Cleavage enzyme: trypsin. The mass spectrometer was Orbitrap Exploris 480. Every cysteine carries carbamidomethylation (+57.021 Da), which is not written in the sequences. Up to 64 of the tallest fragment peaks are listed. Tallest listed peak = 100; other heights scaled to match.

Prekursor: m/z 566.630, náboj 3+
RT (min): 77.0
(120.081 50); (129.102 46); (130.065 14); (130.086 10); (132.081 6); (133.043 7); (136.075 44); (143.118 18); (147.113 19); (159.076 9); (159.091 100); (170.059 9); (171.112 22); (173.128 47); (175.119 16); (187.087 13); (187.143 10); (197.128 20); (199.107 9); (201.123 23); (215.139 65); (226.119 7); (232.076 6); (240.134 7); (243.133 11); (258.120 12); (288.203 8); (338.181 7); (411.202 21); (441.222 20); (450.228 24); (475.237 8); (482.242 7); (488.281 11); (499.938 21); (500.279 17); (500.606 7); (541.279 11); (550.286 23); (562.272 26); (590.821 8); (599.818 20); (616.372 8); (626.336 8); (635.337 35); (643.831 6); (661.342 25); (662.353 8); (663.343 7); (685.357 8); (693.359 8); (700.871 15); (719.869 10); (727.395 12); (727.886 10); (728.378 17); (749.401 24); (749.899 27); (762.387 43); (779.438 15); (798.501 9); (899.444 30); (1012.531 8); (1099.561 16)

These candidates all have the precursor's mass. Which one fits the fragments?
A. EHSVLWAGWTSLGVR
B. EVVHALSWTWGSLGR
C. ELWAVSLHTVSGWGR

Option C: ELWAVSLHTVSGWGR. Compare the matched b and y ions: 2 for A, 3 for B and 14 for C.

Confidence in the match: 99%
What each peak is: 159.091 immonium W; 215.139 a2; 173.128 internal SL-CO; 762.387 y7; 635.337 y12²⁺; 899.444 y8; 562.272 y5; 661.342 y6; 450.228 y8²⁺; 201.123 internal SL; 550.286 y10²⁺; 171.112 internal AV; 411.202 b3-H2O; 441.222 y8-H2O²⁺; 599.818 y11²⁺; 143.118 internal AV-CO; 728.378 y13²⁺; 175.119 y1; 1099.561 y10; 243.133 b2; 541.279 y10-H2O²⁺; 719.869 y13-NH3²⁺; 475.237 y4; 626.336 y12-H2O²⁺; 1012.531 y9; 482.242 b4-H2O; 338.181 internal SLH